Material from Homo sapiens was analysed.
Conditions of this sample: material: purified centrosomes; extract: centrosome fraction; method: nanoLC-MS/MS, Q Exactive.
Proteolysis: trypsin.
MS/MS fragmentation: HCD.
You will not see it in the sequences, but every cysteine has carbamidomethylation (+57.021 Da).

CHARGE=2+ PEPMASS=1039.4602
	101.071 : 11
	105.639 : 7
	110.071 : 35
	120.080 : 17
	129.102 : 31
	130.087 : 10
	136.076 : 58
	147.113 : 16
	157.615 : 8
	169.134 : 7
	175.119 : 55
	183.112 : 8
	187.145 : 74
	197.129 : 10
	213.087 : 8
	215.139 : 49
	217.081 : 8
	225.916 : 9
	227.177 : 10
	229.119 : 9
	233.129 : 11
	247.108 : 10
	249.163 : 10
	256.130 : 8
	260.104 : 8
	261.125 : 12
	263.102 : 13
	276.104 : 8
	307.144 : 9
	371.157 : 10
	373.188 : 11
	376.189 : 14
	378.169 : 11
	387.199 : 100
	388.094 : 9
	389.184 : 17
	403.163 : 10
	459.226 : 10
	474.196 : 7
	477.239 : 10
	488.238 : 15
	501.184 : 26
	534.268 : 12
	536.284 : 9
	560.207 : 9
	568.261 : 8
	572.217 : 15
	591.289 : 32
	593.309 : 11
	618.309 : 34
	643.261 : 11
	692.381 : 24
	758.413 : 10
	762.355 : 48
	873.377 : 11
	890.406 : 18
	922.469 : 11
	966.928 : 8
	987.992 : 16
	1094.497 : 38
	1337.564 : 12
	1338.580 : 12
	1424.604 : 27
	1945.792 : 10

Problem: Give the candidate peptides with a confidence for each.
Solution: TIFDLSCM[+15.9949]GFQGNGFPDR (confident)

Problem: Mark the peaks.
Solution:
101.071,imm. Q
120.080,imm. F
175.119,y1
187.145,a2
197.129,b2-H2O
213.087,PD internal
215.139,b2
229.119,DL internal
263.102,FD internal
376.189,IFD internal
387.199,y3
459.226,b4-H2O
477.239,b4
534.268,y4
591.289,y5
762.355,y7
890.406,y8
1094.497,y10
1337.564,y12-CH4SO
1424.604,y13-CH4SO

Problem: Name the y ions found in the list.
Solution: y1, y3, y4, y5, y7, y8 and y10.

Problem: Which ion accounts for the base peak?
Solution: m/z 387.199 is y3: the last 3 residues (PDR), charge 1+.